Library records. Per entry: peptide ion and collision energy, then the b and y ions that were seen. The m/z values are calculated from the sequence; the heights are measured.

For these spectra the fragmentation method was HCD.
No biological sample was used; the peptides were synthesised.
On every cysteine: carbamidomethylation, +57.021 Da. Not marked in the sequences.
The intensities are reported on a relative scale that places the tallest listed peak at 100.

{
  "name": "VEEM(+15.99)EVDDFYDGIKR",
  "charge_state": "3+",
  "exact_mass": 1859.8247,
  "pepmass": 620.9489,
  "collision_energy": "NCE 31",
  "peaks": [[175.119,49,"y1"],[229.118,100,"b2"],[237.163,14,"y4 2+"],[294.677,9,"y5 2+"],[303.214,20,"y2"],[358.161,20,"b3"],[376.208,17,"y6 2+"],[449.743,29,"y7 2+"],[473.319,70,"y4"],[505.196,11,"b4"],[507.256,31,"y8 2+"],[564.770,88,"y9 2+"],[588.346,66,"y5"],[614.304,59,"y10 2+"],[634.239,11,"b5"],[678.825,55,"y11 2+"],[751.410,77,"y6"],[752.343,47,"y12 2+"],[816.864,73,"y13 2+"],[881.385,35,"y14 2+"],[898.478,47,"y7"],[963.361,10,"b8"],[1013.505,36,"y8"],[1128.532,67,"y9"],[1227.600,25,"y10"],[1356.643,14,"y11"]]
}

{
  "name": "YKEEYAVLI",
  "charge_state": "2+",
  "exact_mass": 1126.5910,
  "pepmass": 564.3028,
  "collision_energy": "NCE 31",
  "peaks": [[132.102,62,"y1"],[245.186,82,"y2"],[292.166,13,"b2"],[392.679,5,"b6 2+"],[421.208,9,"b3"],[550.251,12,"b4"],[713.314,11,"b5"],[784.351,72,"b6"],[883.420,100,"b7"],[964.535,2,"y8"],[996.504,21,"b8"]]
}

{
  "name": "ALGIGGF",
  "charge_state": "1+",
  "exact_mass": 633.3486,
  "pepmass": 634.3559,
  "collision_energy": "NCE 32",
  "peaks": [[166.086,23,"y1"],[185.128,31,"b2"],[223.108,14,"y2"],[242.150,100,"b3"],[280.129,34,"y3"],[355.234,13,"b4"],[393.213,13,"y4"],[450.235,13,"y5"]]
}

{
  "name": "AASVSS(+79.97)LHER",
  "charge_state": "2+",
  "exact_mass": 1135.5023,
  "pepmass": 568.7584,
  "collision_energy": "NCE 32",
  "peaks": [[143.081,76,"b2"],[175.119,96,"y1"],[230.114,100,"b3"],[304.162,46,"y2"],[441.220,49,"y3"],[454.205,15,"y7 2+"],[497.721,50,"y8 2+"],[533.240,14,"y9 2+"],[554.305,29,"y4"],[721.303,18,"y5"],[808.335,51,"y6"],[907.403,12,"y7"],[994.435,35,"y8"]]
}

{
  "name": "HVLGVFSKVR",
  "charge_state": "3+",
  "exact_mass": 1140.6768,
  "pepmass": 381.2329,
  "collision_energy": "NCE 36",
  "peaks": [[175.119,48,"y1"],[237.135,50,"b2"],[245.161,5,"y4 2+"],[274.187,29,"y2"],[318.695,7,"y5 2+"],[350.219,9,"b3"],[368.229,3,"y6 2+"],[396.740,1,"y7 2+"],[402.282,28,"y3"],[407.240,48,"b4"],[489.314,100,"y4"],[506.309,19,"b5"],[636.383,44,"y5"],[735.451,3,"y6"],[792.473,19,"y7"],[905.557,2,"y8"]]
}